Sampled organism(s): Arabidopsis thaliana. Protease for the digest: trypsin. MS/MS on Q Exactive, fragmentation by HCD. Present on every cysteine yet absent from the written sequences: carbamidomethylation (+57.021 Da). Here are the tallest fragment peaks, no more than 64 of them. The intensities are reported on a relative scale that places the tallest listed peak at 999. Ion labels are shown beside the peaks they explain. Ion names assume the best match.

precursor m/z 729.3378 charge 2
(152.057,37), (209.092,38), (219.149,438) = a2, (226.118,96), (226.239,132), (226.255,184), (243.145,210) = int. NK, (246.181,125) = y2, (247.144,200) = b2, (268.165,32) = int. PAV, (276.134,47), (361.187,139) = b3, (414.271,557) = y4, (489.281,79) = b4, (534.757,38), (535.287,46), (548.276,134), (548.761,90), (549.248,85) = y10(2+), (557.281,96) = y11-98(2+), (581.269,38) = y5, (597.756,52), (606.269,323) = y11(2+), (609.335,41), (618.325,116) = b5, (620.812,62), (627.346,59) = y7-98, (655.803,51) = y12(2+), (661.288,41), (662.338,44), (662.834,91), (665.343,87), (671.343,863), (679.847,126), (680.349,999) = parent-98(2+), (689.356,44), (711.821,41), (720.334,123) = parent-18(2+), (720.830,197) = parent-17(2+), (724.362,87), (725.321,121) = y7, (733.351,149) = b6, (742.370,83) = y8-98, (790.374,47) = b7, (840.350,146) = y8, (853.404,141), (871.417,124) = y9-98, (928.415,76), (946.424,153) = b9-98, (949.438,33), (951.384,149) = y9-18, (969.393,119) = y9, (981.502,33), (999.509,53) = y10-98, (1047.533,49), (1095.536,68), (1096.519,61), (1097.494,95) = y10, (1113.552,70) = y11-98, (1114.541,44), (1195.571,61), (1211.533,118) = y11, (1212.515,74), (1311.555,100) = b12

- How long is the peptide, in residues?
  Peptide length = 13 residues.

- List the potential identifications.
  1) FVNKEDGSS(ph)PAVK (prob. 95%)

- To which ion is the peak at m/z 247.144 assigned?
  The peak at m/z 247.144 comes from b2, that is, the first 2 residues (FV), charge 1+.

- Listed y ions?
  y2, y4, y5, y7, y8, y9, y10, y11 and y12.

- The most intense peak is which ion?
  Ion: parent-98(2+). m/z: 680.349. Corresponds to the whole peptide after loss of phosphoric acid.